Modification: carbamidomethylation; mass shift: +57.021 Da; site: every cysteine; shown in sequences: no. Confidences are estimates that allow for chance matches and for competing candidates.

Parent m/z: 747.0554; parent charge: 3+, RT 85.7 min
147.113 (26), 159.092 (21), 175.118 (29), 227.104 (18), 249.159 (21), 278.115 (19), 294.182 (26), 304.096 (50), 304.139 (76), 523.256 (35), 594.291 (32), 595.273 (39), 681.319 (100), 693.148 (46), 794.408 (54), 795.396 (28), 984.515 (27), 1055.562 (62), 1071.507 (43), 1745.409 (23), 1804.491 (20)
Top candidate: FPNRLNLEAINYLSAGGDFK
Confidence: 0.90
PTMs: none | Molecular formula: C102H155N27O30 | Theoretical neutral mass: 2238.1433 Da | Precursor error: +0.5 ppm | Matched intensity: 53% | Bonds covered: 9 of 19 | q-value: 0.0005 | Species: Bos taurus | Neutral mass: 2238.144 Da | Order not fixed by the main ion series: F1-E8, N11-Y12, G16-D18
Peak labels: 147.113 = y1 +K | 294.182 = y2 +F | 523.256 = y5 +GGD | 594.291 = y6 +A | 681.319 = y7 +S | 794.408 = y8 +L | 1071.507 = y10 +NY | 984.515 = b8 | 1055.562 = b9 +A | 278.115 = internal NY

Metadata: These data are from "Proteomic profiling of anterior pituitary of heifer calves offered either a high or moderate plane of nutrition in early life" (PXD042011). The sample under study is from Bos taurus. The sample: material: anterior pituitary; treatment: high plane of nutrition; time: 21 weeks of age. The protein sample was treated with trypsin for digestion. Instrument used: Q Exactive HF. Fragmentation used: HCD.